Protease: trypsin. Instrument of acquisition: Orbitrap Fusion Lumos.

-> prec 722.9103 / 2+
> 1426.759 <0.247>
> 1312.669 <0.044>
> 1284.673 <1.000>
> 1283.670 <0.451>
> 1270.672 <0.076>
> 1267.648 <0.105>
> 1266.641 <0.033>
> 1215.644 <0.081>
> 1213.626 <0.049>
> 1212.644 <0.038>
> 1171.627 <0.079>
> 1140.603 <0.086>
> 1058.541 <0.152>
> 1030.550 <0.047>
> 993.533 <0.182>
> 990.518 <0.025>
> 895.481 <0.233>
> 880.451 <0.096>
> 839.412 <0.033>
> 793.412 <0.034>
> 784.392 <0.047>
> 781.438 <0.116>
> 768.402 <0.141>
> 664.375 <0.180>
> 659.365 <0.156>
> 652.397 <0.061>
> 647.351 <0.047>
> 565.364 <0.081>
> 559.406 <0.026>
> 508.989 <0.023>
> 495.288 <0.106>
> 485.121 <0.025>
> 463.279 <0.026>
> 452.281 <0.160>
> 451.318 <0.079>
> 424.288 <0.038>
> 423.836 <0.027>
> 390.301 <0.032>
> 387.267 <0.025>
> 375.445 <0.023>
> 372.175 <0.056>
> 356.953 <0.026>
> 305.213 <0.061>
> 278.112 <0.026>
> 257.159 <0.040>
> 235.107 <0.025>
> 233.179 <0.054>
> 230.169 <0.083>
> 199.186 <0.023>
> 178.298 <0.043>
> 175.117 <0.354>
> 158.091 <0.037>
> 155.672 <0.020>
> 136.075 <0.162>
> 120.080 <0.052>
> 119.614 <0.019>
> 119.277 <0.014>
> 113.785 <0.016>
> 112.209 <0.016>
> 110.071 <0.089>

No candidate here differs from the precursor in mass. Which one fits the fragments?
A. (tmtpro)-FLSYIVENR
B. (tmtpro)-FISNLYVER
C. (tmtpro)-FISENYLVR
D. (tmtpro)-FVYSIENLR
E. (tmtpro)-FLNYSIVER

C ((tmtpro)-FISENYLVR).

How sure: secure
Peak labels:
immonium F 120.080
immonium Y 136.075
y1-NH3 158.091
y1 175.117
y2-NH3 257.159
whole tag 305.213
y3 387.267
a1 424.288
b1 452.281
b2 565.364
y5-NH3 647.351
b3 652.397
y5 664.375
b4 781.438
y6 793.412
y7 880.451
b5 895.481
y8 993.533
a6 1030.550
b6 1058.541
b7 1171.627